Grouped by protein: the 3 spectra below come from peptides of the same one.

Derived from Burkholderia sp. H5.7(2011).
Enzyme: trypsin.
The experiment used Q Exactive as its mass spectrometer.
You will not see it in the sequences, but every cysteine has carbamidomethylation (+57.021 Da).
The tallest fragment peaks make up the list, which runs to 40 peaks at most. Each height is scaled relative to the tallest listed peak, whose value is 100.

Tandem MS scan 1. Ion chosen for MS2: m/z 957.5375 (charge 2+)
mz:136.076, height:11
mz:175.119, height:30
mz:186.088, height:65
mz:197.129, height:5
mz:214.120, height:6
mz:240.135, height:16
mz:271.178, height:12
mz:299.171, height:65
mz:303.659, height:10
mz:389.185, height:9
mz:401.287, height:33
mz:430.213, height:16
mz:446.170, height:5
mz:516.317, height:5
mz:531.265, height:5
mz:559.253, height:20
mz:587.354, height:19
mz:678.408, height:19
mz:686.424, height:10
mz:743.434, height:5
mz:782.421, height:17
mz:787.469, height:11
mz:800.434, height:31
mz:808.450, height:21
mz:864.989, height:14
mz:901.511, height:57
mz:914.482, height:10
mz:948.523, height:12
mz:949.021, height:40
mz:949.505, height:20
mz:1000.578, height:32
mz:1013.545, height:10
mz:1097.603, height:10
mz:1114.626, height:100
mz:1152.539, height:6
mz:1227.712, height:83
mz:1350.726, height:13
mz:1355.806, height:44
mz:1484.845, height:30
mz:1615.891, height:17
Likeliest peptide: ANIMEKLNVNTVADLLR, 0.99
Fragment annotation:
175.119: y1
186.088: b2
214.120: internal NV
271.178: a3
299.171: b3
389.185: internal MEK
401.287: y3
430.213: b4
516.317: y4
559.253: b5
587.354: y5
678.408: y12^2
686.424: y6
782.421: b7-H2O
787.469: y7
800.434: b7
808.450: y14^2
864.989: y15^2
901.511: y8
914.482: b8
948.523: precursor-H2O^2
949.021: precursor-NH3^2
1000.578: y9
1013.545: b9
1097.603: y10-NH3
1114.626: y10
1227.712: y11
1355.806: y12
1484.845: y13
1615.891: y14

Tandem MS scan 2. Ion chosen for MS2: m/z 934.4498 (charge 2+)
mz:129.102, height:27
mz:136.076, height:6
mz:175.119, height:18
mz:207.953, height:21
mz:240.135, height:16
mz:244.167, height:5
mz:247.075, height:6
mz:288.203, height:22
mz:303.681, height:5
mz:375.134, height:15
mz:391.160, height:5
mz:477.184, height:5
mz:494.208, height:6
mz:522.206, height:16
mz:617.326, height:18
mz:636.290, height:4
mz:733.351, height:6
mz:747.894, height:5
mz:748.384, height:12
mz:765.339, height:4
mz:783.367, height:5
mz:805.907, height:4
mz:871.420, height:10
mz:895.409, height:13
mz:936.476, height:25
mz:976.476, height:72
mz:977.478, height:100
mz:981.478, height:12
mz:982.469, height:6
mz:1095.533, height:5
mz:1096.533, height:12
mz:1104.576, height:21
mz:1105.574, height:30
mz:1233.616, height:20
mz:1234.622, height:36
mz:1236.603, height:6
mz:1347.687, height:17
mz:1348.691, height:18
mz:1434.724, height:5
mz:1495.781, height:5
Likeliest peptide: GAMDFIEKPFDEAELR, 0.99
Fragment annotation:
175.119: y1
288.203: y2
375.134: b4
494.208: a5
522.206: b5
617.326: y5
976.476: y8
1104.576: y9
1233.616: y10

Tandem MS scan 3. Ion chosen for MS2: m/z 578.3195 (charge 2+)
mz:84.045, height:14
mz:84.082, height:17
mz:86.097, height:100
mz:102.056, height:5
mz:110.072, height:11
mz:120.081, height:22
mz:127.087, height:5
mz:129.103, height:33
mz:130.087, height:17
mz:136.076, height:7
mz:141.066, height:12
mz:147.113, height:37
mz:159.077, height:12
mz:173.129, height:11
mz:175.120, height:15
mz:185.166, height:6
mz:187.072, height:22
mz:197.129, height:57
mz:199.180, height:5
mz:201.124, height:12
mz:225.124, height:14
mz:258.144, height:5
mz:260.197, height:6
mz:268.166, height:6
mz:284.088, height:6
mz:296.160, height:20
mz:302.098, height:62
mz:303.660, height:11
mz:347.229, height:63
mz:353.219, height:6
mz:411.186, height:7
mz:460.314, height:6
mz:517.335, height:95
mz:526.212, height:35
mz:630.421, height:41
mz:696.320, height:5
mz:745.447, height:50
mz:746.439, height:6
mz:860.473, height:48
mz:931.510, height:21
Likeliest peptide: (-17.03)-QIADDLGISIK, 0.99
Fragment annotation:
84.045: a1
84.082: K-NH3 immonium
86.097: L/I immonium
129.103: y1-H2O
130.087: y1-NH3
147.113: y1
159.077: internal AD-CO
173.129: internal IS-CO
187.072: internal AD
197.129: a2
201.124: internal IS
225.124: b2
258.144: internal GIS
260.197: y2
268.166: a3
296.160: b3
302.098: internal ADD
347.229: y3
411.186: b4
460.314: y4
517.335: y5
526.212: b5
630.421: y6
696.320: b7
745.447: y7
860.473: y8
931.510: y9

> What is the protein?
Response regulator (styR, A0A095FFG9, Burkholderia cepacia).

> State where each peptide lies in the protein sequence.
GAMDFIEKPFDEAELR (107-122), QIADDLGISIK (171-181), ANIMEKLNVNTVADLLR (188-204).

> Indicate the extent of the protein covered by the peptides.
Sequence coverage is 21% (44 of 212 residues).